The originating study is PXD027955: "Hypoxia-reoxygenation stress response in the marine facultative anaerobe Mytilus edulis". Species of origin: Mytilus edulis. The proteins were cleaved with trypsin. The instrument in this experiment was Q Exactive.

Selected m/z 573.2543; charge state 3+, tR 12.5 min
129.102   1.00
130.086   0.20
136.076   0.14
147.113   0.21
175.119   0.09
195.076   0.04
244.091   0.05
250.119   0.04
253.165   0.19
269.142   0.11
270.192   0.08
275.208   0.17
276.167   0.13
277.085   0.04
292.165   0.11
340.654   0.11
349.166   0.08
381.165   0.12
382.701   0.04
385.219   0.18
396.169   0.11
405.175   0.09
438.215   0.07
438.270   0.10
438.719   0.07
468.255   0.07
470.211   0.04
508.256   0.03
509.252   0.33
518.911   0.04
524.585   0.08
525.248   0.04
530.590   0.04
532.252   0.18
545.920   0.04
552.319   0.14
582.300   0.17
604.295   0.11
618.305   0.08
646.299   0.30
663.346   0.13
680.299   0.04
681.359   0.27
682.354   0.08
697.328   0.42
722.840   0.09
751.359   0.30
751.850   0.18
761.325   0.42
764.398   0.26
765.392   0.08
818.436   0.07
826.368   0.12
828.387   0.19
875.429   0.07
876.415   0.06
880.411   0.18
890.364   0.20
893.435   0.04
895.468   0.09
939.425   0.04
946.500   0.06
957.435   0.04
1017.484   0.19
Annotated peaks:
147.113	y1 +K
275.208	y2 +K
438.270	y3 +Y
552.319	y4 +N
681.359	y5 +E
828.387	y6 +M[+15.9949]
957.435	y7 +E
270.192	b2 +LR
385.219	b3 +D
532.252	b4 +M[+15.9949]
646.299	b5 +N
761.325	b6 +D
381.165	b6^2
890.364	b7 +E
129.102	y1-H2O
130.086	y1-NH3
663.346	y5-H2O
764.398	y6-CH4SO
893.435	y7-CH4SO
939.425	y7-H2O
470.211	y7-H2O^2
253.165	b2-NH3
468.255	b4-CH4SO
582.300	b5-CH4SO
697.328	b6-CH4SO
826.368	b7-CH4SO
618.305	a5
136.076	imm. Y
Best candidate: LRDM[+15.9949]NDEM[+15.9949]ENYKK
Est. probability: 0.99
Modifications: oxidation on M4 and oxidation on M8
Molecular formula: C69H112N20O27S2
Share of listed intensity explained: 62%
Bonds covered: 11 of 12
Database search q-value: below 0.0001
Neutral mass: 1716.741 Da